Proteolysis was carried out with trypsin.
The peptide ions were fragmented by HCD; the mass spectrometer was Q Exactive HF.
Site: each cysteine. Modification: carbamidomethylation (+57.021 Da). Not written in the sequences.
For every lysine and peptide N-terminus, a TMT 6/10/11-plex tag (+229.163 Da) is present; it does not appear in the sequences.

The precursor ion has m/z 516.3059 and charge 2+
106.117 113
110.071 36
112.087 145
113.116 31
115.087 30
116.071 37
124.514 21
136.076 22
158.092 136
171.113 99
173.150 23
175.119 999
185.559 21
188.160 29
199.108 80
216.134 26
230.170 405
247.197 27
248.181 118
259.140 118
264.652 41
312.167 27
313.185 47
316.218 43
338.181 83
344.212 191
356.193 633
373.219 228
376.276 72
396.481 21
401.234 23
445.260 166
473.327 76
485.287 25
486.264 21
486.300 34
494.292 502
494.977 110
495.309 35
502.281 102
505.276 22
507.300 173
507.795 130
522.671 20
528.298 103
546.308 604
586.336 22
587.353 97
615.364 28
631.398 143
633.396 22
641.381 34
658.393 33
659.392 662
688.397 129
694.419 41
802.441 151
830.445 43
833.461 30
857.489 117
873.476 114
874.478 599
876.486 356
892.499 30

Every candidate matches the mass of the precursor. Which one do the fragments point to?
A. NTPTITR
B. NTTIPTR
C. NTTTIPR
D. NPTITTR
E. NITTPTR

Choice B (NTTIPTR). b and y ions with a match: 6 for A, 10 for B, 8 for C, 4 for D and 6 for E.

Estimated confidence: highly likely
Marked peaks:
| m/z | ion |
|---|---|
| 112.087 | immonium R-NH3 |
| 158.092 | y1-NH3 |
| 171.113 | int. PT-CO |
| 175.119 | y1 |
| 199.108 | int. PT |
| 230.170 | intact tag |
| 259.140 | y2-NH3 |
| 316.218 | a1 |
| 344.212 | b1 |
| 356.193 | y3-NH3 |
| 373.219 | y3 |
| 445.260 | b2 |
| 486.300 | y4 |
| 507.300 | p-H2O 2+ |
| 507.795 | p-NH3 2+ |
| 528.298 | b3-H2O |
| 546.308 | b3 |
| 587.353 | y5 |
| 631.398 | a4 |
| 641.381 | b4-H2O |
| 659.392 | b4 |
| 688.397 | y6 |
| 857.489 | b6 |